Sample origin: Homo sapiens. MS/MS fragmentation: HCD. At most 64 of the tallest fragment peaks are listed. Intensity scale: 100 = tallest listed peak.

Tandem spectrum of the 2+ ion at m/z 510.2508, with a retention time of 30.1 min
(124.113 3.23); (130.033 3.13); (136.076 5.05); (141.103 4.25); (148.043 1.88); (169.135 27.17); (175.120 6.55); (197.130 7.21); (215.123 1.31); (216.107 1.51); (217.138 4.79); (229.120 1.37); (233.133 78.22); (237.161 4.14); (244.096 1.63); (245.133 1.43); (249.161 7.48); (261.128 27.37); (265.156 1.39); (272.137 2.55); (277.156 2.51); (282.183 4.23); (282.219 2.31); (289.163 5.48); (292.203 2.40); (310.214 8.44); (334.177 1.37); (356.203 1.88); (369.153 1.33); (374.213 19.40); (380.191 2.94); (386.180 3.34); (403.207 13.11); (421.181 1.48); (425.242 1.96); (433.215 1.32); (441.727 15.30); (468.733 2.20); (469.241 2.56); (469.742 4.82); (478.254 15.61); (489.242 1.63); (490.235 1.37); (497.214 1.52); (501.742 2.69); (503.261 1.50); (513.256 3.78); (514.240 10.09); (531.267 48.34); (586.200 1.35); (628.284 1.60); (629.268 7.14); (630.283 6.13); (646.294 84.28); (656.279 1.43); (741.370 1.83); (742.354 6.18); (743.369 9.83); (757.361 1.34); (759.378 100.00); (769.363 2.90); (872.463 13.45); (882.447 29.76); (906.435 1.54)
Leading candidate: M[+15.9949]LLDQNNR
Match probability: 0.90
Other contenders: nothing close
Formula: C40H70N14O15S
Explained intensity: 74%
Neutral mass: 1018.487 Da
Order taken from the database: none
Peak identities: y6 (759.378), y5 (646.294), a2 (233.133), y4 (531.267), b2 (261.128), b3 (374.213), precursor-CH4SO++ (478.254), y7 (872.463), y3 (403.207), y4-NH3 (514.240), b3-CH4SO (310.214), b2-CH4SO (197.130), y5-NH3 (629.268), y1 (175.120), y6-NH3 (742.354), y2 (289.163), y4-H2O (513.256), y3-NH3 (386.180), y6++ (380.191), precursor-NH3++ (501.742), y2-NH3 (272.137), b4-CH4SO (425.242), b3-H2O (356.203), y6-H2O (741.370), int(DQ) (244.096), b4 (489.242), y5-H2O (628.284), int(LD) (229.120)